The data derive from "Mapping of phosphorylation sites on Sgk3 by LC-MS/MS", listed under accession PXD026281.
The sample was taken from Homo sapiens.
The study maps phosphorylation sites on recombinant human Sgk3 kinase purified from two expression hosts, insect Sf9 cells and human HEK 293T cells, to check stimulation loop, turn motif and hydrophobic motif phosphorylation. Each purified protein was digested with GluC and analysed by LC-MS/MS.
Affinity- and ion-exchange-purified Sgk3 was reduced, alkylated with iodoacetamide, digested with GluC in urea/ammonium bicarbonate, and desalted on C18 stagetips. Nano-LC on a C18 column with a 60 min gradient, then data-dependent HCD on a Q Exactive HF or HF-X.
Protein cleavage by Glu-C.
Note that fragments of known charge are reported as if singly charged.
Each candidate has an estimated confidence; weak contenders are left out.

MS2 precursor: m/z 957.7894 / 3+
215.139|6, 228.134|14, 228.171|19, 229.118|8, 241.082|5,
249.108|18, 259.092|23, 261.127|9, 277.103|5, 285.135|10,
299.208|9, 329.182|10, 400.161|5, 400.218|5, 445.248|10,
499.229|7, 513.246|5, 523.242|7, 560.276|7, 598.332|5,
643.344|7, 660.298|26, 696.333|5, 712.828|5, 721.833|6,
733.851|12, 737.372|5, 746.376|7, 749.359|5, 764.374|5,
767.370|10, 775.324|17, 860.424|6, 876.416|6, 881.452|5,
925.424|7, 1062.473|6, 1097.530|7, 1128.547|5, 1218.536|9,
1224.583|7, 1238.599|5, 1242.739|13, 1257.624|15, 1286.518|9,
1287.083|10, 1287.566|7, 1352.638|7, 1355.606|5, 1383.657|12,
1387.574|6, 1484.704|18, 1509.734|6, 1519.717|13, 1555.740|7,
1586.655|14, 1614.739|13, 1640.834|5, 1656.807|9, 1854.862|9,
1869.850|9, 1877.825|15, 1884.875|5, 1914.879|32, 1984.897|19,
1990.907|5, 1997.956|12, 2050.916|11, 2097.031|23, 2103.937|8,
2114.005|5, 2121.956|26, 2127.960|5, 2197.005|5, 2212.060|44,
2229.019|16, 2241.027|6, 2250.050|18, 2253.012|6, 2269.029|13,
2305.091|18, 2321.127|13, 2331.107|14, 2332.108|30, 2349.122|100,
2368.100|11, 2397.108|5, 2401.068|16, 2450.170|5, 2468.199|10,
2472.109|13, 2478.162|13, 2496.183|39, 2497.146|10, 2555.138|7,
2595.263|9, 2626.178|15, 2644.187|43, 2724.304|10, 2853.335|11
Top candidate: VKATAGDTHLGGEDFDNRLVN[Deamidated]HFVEE (98%)
Formula: C124H187N35O44
Monoisotopic mass: 2870.3471 Da
Mass error: -0.3 ppm
Matched intensity: 57%
Backbone bonds with an ion: 18 of 25
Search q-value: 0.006
Protein match: Heat shock 70 kDa protein 1A (HSPA1A, P0DMV8)
Position in protein: 219-244
Organism: Homo sapiens
Stretches of unproven order: V1-K2, G6-D7, G11-D14, F15-D16, N17-R18
Explained peaks: y2 at 277.10 | y4 at 523.24 | y5 at 660.30 | y6 at 775.32 | y10 at 1257.62 | y12 at 1519.72 | y16 at 1877.83 | y17 at 1990.91 | y18 at 2127.96 | y19 at 2229.02 | y21 at 2401.07 | y22 at 2472.11 | y23++ at 1287.08 | y24 at 2644.19 | b2 at 228.17 | b3 at 299.21 | b7 at 643.34 | b9 at 881.45 | b14 at 1352.64 | b16 at 1614.74 | b18 at 1884.88 | b19 at 1997.96 | b20 at 2097.03 | b21 at 2212.06 | b22 at 2349.12 | b23 at 2496.18 | b24 at 2595.26 | b25 at 2724.30 | y2-H2O at 259.09 | y11-NH3 at 1355.61 | y23-H2O at 2555.14 | y24-H2O at 2626.18 | b21-H2O++ at 1097.53 | b22-H2O at 2331.11 | b22-NH3 at 2332.11 | b23-H2O at 2478.16 | a22 at 2321.13 | a23 at 2468.20 | LGG internal at 228.13 | VE internal at 229.12 | HF internal at 285.14 | N[Deamidated]HF internal at 400.16 | VN[Deamidated]HF internal at 499.23 | HFVE internal at 513.25